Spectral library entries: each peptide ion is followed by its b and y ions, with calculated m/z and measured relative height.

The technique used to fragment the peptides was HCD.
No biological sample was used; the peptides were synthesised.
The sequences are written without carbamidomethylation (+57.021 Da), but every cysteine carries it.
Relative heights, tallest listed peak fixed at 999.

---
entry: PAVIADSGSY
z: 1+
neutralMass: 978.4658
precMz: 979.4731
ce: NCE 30
masses: [169.097,268.166,381.250,452.287,567.314,599.231,654.346,798.399]
heights: [410,999,310,180,230,50,50,60]
label: ["b_2+","b_3+","b_4+","b_5+","b_6+","y_6+","b_7+","b_9+"]

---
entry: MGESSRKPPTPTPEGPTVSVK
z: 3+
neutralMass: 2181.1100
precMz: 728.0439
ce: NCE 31
masses: [147.113,189.069,246.181,318.112,333.213,405.144,432.282,437.216,457.253,485.742,507.777,536.266,556.303,584.793,630.382,635.316,648.277,655.354,683.843,687.404,703.880,748.364,776.372,776.875,816.446,825.401,873.425,875.925,913.499,925.459,933.010,968.975,997.531,1014.547,1018.510,1026.042,1071.525,1111.599,1269.626,1309.700]
heights: [340,150,150,80,190,20,40,110,440,40,30,270,90,60,80,230,150,20,20,290,100,100,310,190,110,30,30,200,999,60,60,120,40,120,50,90,190,370,80,30]
label: ["y_1+","b_2+","y_2+","b_3+","y_3+","b_4+","y_4+","b_8++","y_9++","b_9++","y_10++","b_10++","y_11++","b_11++","y_6+","b_12++","b_6+","y_13++","b_13++","y_7+","y_14++","b_14++","b_7+","b_15++","y_8+","b_16++","b_8+","b_17++","y_9+","b_18++","y_18++","b_19++","y_19++","y_10+","b_20++","y_20++","b_10+","y_11+","b_12+","y_13+"]

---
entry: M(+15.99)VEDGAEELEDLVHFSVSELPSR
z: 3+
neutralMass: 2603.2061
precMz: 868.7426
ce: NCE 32
masses: [175.119,247.111,359.204,376.154,472.288,491.181,548.202,579.799,601.330,619.239,685.875,688.362,743.388,787.431,807.910,864.452,874.463,928.973,993.494,1021.531,1029.013,1057.524,1115.037,1158.590,1179.558,1229.093,1257.659,1370.743,1485.770,1614.812]
heights: [120,589,420,370,310,130,50,330,80,40,110,270,140,140,110,200,579,210,230,669,70,370,390,999,430,60,300,150,120,140]
label: ["y_1+","b_2+","y_3+","b_3+","y_4+","b_4+","b_5+","y_10++","y_5+","b_6+","y_12++","y_6+","y_13++","y_7+","y_14++","y_15++","y_8+","y_16++","y_17++","y_9+","y_18++","y_19++","y_20++","y_10+","y_21++","y_22++","y_11+","y_12+","y_13+","y_14+"]

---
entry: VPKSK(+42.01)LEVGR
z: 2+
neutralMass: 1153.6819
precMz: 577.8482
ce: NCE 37
masses: [175.119,197.128,232.140,325.223,331.209,460.251,479.788,528.314,573.336,743.441,824.488,830.473,958.568,1055.621]
heights: [60,70,50,20,90,100,320,999,170,150,20,949,400,130]
label: ["y_1+","b_2+","y_2+","b_3+","y_3+","y_4+","y_8++","y_9++","y_5+","y_6+","b_7+","y_7+","y_8+","y_9+"]

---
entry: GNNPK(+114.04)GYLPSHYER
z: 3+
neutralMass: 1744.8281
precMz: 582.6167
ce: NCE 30
masses: [172.072,175.119,286.115,302.646,304.162,346.162,394.688,451.230,467.225,532.762,561.272,604.284,625.305,682.327,691.316,730.868,787.889,788.369,845.390,901.453,958.474,1064.516,1121.537]
heights: [210,60,60,120,20,30,470,70,120,20,240,110,30,150,150,999,70,819,70,90,20,30,150]
label: ["b_2+","y_1+","b_3+","y_4++","y_2+","y_5++","y_6++","y_7++","y_3+","y_8++","y_9++","y_4+","b_5+","b_6+","y_5+","y_11++","y_12++","y_6+","b_7+","y_7+","b_8+","y_8+","y_9+"]

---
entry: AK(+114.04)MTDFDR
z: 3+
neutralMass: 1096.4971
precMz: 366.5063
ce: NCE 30
masses: [175.119,219.111,290.146,314.182,437.214,445.223,552.241,653.289,661.297,784.329]
heights: [659,70,400,170,999,140,779,589,20,210]
label: ["y_1+","y_3++","y_2+","b_2+","y_3+","b_3+","y_4+","y_5+","b_5+","y_6+"]

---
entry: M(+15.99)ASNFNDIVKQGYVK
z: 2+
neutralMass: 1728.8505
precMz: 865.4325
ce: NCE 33
masses: [147.113,219.080,246.181,306.112,409.245,420.155,466.266,567.223,582.325,594.325,655.859,712.880,722.420,756.396,791.915,796.293,821.488,909.377,934.572,1049.599,1163.642,1310.710,1424.753,1511.785]
heights: [500,999,380,210,120,180,470,310,50,470,140,190,769,230,130,110,599,80,370,350,559,300,300,300]
label: ["y_1+","b_2+","y_2+","b_3+","y_3+","b_4+","y_4+","b_5+","y_10++","y_5+","y_11++","y_12++","y_6+","y_13++","y_14++","b_7+","y_7+","b_8+","y_8+","y_9+","y_10+","y_11+","y_12+","y_13+"]

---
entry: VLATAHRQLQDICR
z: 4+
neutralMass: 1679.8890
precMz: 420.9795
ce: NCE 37
masses: [175.119,213.160,335.150,409.212,432.891,448.234,466.574,466.735,490.253,544.785,563.261,613.315,617.339,648.833,691.319,699.357,734.875,804.403,932.462]
heights: [559,90,290,250,70,999,50,20,30,400,440,709,10,779,300,709,440,130,200]
label: ["y_1+","b_2+","y_2+","y_9+++","y_10+++","y_3+","y_11+++","y_7++","y_12+++","y_8++","y_4+","y_9++","b_11++","y_10++","y_5+","y_11++","y_12++","y_6+","y_7+"]

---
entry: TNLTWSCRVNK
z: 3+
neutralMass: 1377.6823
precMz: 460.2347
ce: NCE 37
masses: [147.113,216.098,261.156,329.182,338.682,360.224,382.198,475.237,516.325,525.761,676.356,763.388,949.467,1050.515]
heights: [200,509,110,40,20,30,100,180,50,90,210,999,370,180]
label: ["y_1+","b_2+","y_2+","b_3+","y_5++","y_3+","y_6++","y_7++","y_4+","y_8++","y_5+","y_6+","y_7+","y_8+"]

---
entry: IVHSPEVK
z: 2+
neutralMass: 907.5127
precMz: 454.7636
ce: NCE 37
masses: [147.113,213.160,246.181,348.687,350.219,375.224,398.222,437.251,472.277,559.309,663.346,696.367,795.436]
heights: [999,160,889,839,529,50,150,300,999,849,160,380,60]
label: ["y_1+","b_2+","y_2+","y_6++","b_3+","y_3+","y_7++","b_4+","y_4+","y_5+","b_6+","y_6+","y_7+"]

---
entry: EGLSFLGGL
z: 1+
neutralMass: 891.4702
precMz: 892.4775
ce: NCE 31
masses: [132.102,187.071,189.123,246.145,300.155,359.229,534.256,593.329,647.340,704.361]
heights: [210,561,368,614,999,771,911,175,350,123]
label: ["y_1+","b_2+","y_2+","y_3+","b_3+","y_4+","b_5+","y_6+","b_6+","b_7+"]

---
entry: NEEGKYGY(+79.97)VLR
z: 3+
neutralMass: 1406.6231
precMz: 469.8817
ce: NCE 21
masses: [175.119,194.139,244.093,288.203,344.165,373.135,387.271,425.697,489.744,518.255,582.776,630.301,647.297,687.323,850.386]
heights: [30,20,220,70,60,50,70,70,50,999,969,50,170,70,100]
label: ["y_1+","y_3++","b_2+","y_2+","y_5++","b_3+","y_3+","y_6++","y_7++","y_8++","y_9++","y_4+","y_10++","y_5+","y_6+"]

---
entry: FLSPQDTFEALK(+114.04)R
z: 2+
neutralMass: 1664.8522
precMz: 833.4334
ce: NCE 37
masses: [175.119,261.160,348.192,417.257,530.341,601.378,659.841,730.421,877.489,978.537,1093.564,1221.622,1318.675,1405.707]
heights: [340,340,70,170,190,549,160,450,569,799,999,370,509,220]
label: ["y_1+","b_2+","b_3+","y_2+","y_3+","y_4+","y_10++","y_5+","y_6+","y_7+","y_8+","y_9+","y_10+","y_11+"]

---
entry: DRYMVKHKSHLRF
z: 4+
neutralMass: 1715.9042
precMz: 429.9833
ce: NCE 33
masses: [166.086,272.135,286.669,308.844,322.187,330.185,351.542,353.524,382.534,384.565,394.232,428.221,435.199,435.271,462.762,465.734,465.915,482.599,526.809,529.782,566.239,572.330,576.343,641.864,659.362,665.308,787.457,793.403,924.516]
heights: [50,150,180,260,80,80,60,80,60,20,170,130,450,350,999,30,20,20,300,70,490,170,100,20,360,230,200,100,50]
label: ["y_1+","b_2+","y_4++","y_7+++","y_2+","y_5++","y_8+++","b_8+++","b_9+++","y_9+++","y_6++","b_10+++","b_3+","y_3+","y_7++","b_7++","b_11+++","y_11+++","y_8++","b_8++","b_4+","y_4+","y_9++","y_10++","y_5+","b_5+","y_6+","b_6+","y_7+"]